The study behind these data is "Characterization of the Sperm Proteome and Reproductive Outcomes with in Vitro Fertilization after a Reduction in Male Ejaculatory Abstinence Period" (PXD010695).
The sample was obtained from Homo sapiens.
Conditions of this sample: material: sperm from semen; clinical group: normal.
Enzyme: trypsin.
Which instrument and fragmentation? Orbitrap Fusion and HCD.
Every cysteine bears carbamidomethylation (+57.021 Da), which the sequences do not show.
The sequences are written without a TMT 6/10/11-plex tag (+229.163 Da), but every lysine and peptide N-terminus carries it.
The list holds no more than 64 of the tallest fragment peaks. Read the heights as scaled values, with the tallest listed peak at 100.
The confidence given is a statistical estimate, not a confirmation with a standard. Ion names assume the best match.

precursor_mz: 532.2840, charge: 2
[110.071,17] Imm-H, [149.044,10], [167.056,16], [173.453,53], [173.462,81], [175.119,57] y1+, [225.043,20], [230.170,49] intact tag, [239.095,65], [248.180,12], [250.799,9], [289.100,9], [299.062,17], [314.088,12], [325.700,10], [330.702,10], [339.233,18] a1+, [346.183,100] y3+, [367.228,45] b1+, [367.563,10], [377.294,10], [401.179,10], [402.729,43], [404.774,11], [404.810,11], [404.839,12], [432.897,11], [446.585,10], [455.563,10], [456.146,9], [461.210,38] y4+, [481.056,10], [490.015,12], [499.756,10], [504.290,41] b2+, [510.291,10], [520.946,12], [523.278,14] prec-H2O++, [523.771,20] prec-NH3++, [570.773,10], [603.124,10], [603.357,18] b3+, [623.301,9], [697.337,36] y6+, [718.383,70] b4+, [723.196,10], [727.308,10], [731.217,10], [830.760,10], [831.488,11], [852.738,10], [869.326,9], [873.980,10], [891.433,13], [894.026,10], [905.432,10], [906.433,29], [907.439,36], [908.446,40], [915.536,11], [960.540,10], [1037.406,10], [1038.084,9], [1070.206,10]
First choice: HHVN(+0.98)GNR (confidence 0.95)
Chemical formula: C41[13C]4H71N16[15N]O13 | Calculated mass: 1062.5522 Da | Precursor mass error: +1.2 ppm | Intensity explained: 39% | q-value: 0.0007 | Protein: Mitochondrial peptide methionine sulfoxide reductase (MSRA, Q9UJ68) | Location: 50-56 | Organism: Homo sapiens | Observed mass: 1062.553 Da